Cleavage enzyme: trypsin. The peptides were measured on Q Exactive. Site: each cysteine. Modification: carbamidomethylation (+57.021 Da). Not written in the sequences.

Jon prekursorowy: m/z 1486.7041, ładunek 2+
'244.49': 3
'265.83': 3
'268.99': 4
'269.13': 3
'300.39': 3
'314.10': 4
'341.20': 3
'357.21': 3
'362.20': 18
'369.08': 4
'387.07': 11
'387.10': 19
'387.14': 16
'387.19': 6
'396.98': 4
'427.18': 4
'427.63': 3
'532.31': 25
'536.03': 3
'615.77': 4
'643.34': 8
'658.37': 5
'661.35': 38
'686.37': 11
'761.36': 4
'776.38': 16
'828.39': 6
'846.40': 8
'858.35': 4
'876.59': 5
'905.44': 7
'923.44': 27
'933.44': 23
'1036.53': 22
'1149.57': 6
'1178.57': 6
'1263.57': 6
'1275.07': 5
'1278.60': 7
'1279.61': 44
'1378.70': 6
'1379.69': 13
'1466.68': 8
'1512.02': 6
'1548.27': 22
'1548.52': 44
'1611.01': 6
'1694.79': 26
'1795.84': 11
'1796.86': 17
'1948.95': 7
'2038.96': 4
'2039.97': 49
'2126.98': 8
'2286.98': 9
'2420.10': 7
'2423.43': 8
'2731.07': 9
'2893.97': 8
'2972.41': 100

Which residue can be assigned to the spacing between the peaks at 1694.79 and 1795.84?
The gap equals 101.05 and corresponds to threonine (T), which has a residue mass of 101.05.

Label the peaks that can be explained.
- b3+, 357.21
- y3+, 362.20
- y5+, 532.31
- y6-H2O+, 643.34
- a6+, 658.37
- y6+, 661.35
- b6+, 686.37
- y7+, 776.38
- b7-H2O+, 828.39
- b7+, 846.40
- y8-H2O+, 905.44
- y8+, 923.44
- b8+, 933.44
- y9+, 1036.53
- b11+, 1278.60
- y11+, 1279.61
- y12+, 1378.70
- b13+, 1466.68
- y15+, 1694.79
- y16+, 1795.84
- y18+, 2039.97
- y19+, 2126.98
- p+, 2972.41

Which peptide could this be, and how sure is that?
KLDESLCSPFTGMQVNELFDEGLSQK
Confidence in the match: secure, 99%

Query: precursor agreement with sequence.
Against the calculated m/z of 1486.7044, the error is -0.2 ppm.

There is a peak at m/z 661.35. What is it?
It is y6+ at m/z 661.35: the last 6 residues (EGLSQK), charge 1+.

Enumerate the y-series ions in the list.
y3, y5, y6, y7, y8, y9, y11, y12, y15, y16, y18 and y19.